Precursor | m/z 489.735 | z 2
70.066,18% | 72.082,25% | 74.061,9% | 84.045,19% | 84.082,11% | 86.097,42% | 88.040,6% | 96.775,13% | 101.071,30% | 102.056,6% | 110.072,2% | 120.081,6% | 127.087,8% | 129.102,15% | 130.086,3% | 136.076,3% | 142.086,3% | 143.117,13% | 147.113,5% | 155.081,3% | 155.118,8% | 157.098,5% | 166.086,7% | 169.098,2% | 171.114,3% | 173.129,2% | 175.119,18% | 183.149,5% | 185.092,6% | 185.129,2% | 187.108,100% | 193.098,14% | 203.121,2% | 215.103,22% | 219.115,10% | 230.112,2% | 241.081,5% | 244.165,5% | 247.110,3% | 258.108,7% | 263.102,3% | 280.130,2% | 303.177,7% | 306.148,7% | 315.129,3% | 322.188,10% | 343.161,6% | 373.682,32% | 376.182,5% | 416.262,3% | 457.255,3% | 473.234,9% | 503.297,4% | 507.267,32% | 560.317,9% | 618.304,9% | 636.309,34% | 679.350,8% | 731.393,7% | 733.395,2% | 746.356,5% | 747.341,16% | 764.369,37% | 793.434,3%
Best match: DVQEGQFR, 99%
Molecular formula: C41H63N13O15
Explained intensity: 59%
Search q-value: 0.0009
Neutral mass: 977.455 Da
Explained peaks:
immonium V: 72.082
immonium E-H2O: 84.045
a1: 88.040
immonium Q: 101.071
immonium E: 102.056
immonium F: 120.081
y1: 175.119
a2: 187.108
b2: 215.103
int. QE-CO: 230.112
int. QE: 258.108
int. QEG: 315.129
y2: 322.188
b3: 343.161
y6-H2O++: 373.682
y4: 507.267
y5-H2O: 618.304
y5: 636.309
y6-H2O: 746.356
y6-NH3: 747.341
y6: 764.369

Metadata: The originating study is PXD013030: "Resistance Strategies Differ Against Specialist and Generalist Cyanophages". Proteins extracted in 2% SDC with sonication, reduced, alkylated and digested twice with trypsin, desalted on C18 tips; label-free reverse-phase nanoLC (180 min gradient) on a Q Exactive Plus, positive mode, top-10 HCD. Sample details: organism: Synechococcus; treatment: cyanophage infection. enzyme=trypsin. Fragmentation | HCD.